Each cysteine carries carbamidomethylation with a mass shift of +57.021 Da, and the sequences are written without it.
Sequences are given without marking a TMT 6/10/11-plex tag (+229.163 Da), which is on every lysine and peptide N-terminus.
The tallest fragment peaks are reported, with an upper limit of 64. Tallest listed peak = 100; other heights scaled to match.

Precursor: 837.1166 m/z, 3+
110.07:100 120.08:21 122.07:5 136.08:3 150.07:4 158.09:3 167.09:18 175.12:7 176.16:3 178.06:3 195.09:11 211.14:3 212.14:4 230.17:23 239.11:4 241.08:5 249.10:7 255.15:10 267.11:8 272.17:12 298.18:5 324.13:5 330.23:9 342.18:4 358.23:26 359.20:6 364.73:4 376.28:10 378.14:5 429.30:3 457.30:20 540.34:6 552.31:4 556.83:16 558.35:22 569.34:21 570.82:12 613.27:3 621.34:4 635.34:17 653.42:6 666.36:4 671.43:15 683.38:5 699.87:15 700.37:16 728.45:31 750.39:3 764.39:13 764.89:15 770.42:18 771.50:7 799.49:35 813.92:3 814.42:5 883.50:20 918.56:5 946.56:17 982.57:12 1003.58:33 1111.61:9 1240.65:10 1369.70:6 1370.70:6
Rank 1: QVTLGAFGHEEEVISNPLSPR
Confidence in the match: 99%
Modifications: only the fixed ones | Formula: C108[13C]4H178N29[15N]O35 | Intensity explained: 91% | Bond coverage: 19 of 20 | Protein's organism: Mus musculus | Observed mass: 2508.328 Da | Stretches of unproven order: P17-L18
Fragment ions: 110.07 [Imm-H], 120.08 [Imm-F], 158.09 [y1-NH3], 167.09 [internal-GH-CO], 175.12 [y1], 195.09 [internal-GH], 211.14 [internal-PL], 230.17 [tag ion], 239.11 [internal-HE-CO], 249.10 [internal-HE-H2O], 255.15 [y2-NH3], 267.11 [internal-HE], 272.17 [y2], 298.18 [internal-PLS], 324.13 [internal-GHE], 330.23 [a1], 342.18 [y3-NH3], 358.23 [b1], 359.20 [y3], 429.30 [a2], 457.30 [b2], 540.34 [b3-H2O], 552.31 [y5-NH3], 558.35 [b3], 569.34 [y5], 570.82 [b9++], 635.34 [b10++], 653.42 [b4-H2O], 666.36 [y6-NH3], 671.43 [b4], 683.38 [y6], 699.87 [b11++], 700.37 [b11++ M+1], 728.45 [b5], 764.39 [b12++], 764.89 [b12++ M+1], 770.42 [y7], 771.50 [a6], 799.49 [b6], 813.92 [b13++], 814.42 [b13++ M+1], 883.50 [y8], 918.56 [a7], 946.56 [b7], 982.57 [y9], 1003.58 [b8], 1111.61 [y10], 1240.65 [y11], 1369.70 [y12], 1370.70 [y12 M+1]

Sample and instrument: Sample source (organism): Mus musculus. Recorded for this sample: strain: C57BL/6 background; material: tibialis anterior muscle; health: mixed: healthy and Duchenne muscular dystrophy models; time: 80 weeks of age; multiplexed genotypes: wild type, mdx, mdx52 (3 mice each); fraction: IEF fraction 66. The proteins were cleaved with trypsin. For these measurements the instrument was Q Exactive and fragmentation was done by HCD.